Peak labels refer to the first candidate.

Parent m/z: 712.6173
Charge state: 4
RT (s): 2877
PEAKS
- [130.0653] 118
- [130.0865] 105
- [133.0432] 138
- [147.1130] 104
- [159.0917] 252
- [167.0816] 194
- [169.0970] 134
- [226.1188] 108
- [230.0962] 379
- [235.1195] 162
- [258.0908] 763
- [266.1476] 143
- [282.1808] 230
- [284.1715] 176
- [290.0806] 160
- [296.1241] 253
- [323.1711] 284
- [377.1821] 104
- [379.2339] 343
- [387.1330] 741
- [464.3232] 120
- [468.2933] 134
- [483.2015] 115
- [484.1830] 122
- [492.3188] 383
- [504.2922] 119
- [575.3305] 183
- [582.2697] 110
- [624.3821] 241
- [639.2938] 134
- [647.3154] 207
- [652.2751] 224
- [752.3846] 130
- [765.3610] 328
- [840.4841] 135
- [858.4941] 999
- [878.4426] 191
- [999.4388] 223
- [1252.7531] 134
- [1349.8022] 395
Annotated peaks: 858.4941 is y8; 387.1330 is PC[+57.0215]E internal; 1349.8022 is y13; 492.3188 is PPALI internal; 379.2339 is PPAL internal; 323.1711 is PPQ internal; 159.0917 is immonium W; 624.3821 is y6; 282.1808 is PAL internal; 652.2751 is PC[+57.0215]EPPA internal; 999.4388 is b9; 575.3305 is PHGVLA internal; 284.1715 is y2; 266.1476 is PPA internal; 133.0432 is immonium C(cam); 1252.7531 is y12; 468.2933 is y4; 639.2938 is PPQC[+57.0215]VG internal; 484.1830 is PC[+57.0215]EP internal; 504.2922 is PHGVL internal; 483.2015 is PPQC[+57.0215] internal; 582.2697 is PPQC[+57.0215]V internal; 130.0865 is y1-NH3; 147.1130 is y1
ID: WSSPPQC[+57.0215]VGIPC[+57.0215]EPPALIPHGVLAHK, probability 90%
Chemical formula: C129H199N35O34S2
Mass error: +1.4 ppm
Cleavages seen: 8 of 25
Order taken from the database: W1-G9, I10-E13, P15-I18, P19-H20, G21-V22, L23-A24

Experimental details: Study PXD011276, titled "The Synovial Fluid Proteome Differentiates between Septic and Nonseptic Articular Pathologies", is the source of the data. Source organism: Equus caballus. Sample details: material: synovial fluid; health: osteochondrosis; extract: ProteoMiner low-abundance protein enrichment, on-bead tryptic digest. The proteins underwent trypsin digestion. Acquired on Q Exactive.